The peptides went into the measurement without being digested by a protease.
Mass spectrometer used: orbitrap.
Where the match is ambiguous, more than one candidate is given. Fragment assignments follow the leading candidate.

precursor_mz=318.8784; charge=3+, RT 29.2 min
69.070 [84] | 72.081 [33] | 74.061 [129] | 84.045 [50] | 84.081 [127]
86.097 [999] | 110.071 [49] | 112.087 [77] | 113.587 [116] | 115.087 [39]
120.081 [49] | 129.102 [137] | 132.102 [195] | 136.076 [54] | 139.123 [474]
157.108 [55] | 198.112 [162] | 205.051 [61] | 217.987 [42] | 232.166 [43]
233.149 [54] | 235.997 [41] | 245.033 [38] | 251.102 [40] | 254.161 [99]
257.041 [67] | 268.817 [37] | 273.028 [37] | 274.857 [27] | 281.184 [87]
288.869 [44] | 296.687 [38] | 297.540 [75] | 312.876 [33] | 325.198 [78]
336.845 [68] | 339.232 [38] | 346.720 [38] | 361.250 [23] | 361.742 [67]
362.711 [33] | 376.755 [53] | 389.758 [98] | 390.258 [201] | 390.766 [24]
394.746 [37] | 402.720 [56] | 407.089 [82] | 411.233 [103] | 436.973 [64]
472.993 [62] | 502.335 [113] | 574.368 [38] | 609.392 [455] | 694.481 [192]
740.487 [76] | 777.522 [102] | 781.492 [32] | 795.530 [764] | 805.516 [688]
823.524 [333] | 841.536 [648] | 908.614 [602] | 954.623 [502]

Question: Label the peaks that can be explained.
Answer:
74.061: immonium T
84.081: immonium K-NH3
86.097: immonium L/I
112.087: immonium R-NH3
132.102: y1
233.149: y2
254.161: b2
296.687: b5-NH3²⁺
312.876: p-H2O³⁺
325.198: b3
361.742: b6²⁺
502.335: y4
609.392: b5
781.492: y7-NH3
795.530: a7
805.516: b7-H2O
823.524: b7
954.623: p

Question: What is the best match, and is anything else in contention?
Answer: RPAKRITI (confident)

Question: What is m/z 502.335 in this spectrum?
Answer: m/z 502.335, ion y4, the last 4 residues (RITI), charge 1+.

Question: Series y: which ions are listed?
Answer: y1, y2 and y4.

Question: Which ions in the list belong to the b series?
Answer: b2, b3, b5, b6 and b7.